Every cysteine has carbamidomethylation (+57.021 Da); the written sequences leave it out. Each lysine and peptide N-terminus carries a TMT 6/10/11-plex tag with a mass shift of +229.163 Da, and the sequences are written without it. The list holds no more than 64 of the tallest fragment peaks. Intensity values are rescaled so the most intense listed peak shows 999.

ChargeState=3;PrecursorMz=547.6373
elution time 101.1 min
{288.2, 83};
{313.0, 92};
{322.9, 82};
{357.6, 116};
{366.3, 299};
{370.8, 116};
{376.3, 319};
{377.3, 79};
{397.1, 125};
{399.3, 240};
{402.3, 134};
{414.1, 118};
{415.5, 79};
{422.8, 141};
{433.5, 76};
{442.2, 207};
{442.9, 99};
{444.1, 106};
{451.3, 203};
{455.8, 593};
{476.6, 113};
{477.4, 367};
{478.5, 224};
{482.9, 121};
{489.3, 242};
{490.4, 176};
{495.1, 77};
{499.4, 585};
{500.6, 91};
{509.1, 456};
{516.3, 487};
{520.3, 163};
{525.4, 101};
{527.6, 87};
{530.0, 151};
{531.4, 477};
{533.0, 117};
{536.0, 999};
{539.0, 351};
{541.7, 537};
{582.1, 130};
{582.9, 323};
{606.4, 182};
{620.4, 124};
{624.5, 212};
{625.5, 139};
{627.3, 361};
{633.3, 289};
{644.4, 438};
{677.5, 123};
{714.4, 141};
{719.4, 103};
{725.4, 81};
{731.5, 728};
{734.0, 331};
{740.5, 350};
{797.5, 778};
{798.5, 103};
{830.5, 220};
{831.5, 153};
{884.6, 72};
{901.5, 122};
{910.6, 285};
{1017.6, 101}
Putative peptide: FSYIGLSQNNLR
Estimated confidence: 99%
Other possibilities: none
Formula: C71[13C]4H118N19[15N]O21; Monoisotopic mass: 1639.8885 Da; Precursor mass error: +1.0 ppm; Matched intensity: 47%; Bonds covered: 9 of 11; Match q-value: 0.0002; Protein match: Ran-binding protein 9 (RANBP9, Q96S59); Precursor neutral mass: 1639.890 Da; Residues whose order the peaks leave open: F1-Y3
Assigned peaks:
y(2): 288.2
y(3): 402.3
y(4): 516.3
y(5): 644.4
y(5) 2+: 322.9
y(6): 731.5
y(6) 2+: 366.3
y(7) 2+: 422.8
y(8): 901.5
y(8) 2+: 451.3
b(3): 627.3
b(4): 740.5
b(5): 797.5
b(6): 910.6
b(6) 2+: 455.8
b(7) 2+: 499.4
b(9) 2+: 620.4
b(10) 2+: 677.5
b(11) 2+: 734.0
y(6)-NH3: 714.4
y(8)-NH3: 884.6
parent-H2O 3+: 541.7
b(5) 13C: 798.5

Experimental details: Species sampled: Homo sapiens. The sample: run type: fraction series; strain: Jurkat; material: cells; health: T-cell acute lymphoblastic leukemia cell line; time: 4 hours; tmt channels: vehicle (DMSO) x3, ALV1 1 µM, ALV2 1 µM; fraction: 23. Digestion protease: trypsin. Peptides were fragmented with CID and the spectra were recorded on Orbitrap Fusion Lumos. Low-resolution MS/MS; allow 0.5 m/z on fragment masses.